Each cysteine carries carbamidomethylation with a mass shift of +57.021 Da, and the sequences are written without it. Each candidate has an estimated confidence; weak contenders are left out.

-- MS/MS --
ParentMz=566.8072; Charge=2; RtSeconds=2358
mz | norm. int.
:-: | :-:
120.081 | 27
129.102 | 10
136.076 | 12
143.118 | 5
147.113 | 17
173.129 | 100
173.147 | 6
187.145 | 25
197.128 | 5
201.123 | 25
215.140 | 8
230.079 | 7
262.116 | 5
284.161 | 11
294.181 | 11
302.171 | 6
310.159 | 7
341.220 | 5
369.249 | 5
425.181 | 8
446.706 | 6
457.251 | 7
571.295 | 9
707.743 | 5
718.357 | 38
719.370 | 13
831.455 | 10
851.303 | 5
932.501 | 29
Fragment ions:
120.081 → imm(F)
129.102 → y1-H2O
136.076 → imm(Y)
147.113 → y1
173.129 → a2
187.145 → internal LT-CO
197.128 → internal LT-H2O
201.123 → b2
215.140 → internal LT
284.161 → b3-H2O
294.181 → y2
302.171 → b3
425.181 → internal FNY
457.251 → y3
571.295 → y4
718.357 → y5
831.455 → y6
932.501 → y7
Top hit: SLTIFNYFK - 0.99
Elemental formula: C56H81N11O14
Calculated mass: 1131.5964 Da
Precursor mass error: +3.0 ppm
Intensity explained: 84%
Precursor neutral mass: 1131.600 Da

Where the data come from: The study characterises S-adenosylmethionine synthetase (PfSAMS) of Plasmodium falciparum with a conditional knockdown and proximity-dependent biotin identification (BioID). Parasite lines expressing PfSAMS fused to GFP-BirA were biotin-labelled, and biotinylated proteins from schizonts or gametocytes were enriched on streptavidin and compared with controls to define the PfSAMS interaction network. Recorded for this sample: organism: Plasmodium falciparum; strain: NF54; extract: streptavidin pull-down of biotinylated proteins; method: nanoLC-MS/MS Orbitrap Exploris 480 DDA positive mode. The enzyme used for digestion was trypsin. Frag. method: HCD.